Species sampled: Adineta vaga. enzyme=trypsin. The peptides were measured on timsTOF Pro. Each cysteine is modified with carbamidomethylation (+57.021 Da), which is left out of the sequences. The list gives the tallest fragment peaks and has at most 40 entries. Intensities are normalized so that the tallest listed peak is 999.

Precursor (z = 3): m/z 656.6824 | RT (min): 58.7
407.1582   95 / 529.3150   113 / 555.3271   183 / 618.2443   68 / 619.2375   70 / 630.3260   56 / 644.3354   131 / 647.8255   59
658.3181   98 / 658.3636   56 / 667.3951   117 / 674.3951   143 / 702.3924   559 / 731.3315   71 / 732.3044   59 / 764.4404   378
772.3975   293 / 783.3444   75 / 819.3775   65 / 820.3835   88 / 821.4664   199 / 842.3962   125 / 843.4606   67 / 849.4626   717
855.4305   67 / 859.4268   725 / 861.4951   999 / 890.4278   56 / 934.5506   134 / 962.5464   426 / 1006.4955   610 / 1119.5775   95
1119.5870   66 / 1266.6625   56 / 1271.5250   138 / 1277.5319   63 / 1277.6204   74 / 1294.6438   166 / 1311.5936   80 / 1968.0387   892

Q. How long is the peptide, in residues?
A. 16 amino acid residues.

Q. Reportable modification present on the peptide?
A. Modifications to report: none.

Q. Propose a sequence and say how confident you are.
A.
  RPLSTFFLFSQDERPK - firm, 99%

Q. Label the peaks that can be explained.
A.
529.32  y4
555.33  b5
644.34  y5
674.40  a6
702.39  b6
772.40  y6
821.47  a7
842.40  y7-17
849.46  b7
859.43  y7
934.55  a8
962.55  b8
1006.50  y8
1119.58  y9
1266.66  y10
1968.04  precursor

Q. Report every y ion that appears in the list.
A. y4, y5, y6, y7, y8, y9 and y10.

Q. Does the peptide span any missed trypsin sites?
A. None.

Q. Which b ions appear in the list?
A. b5, b6, b7 and b8.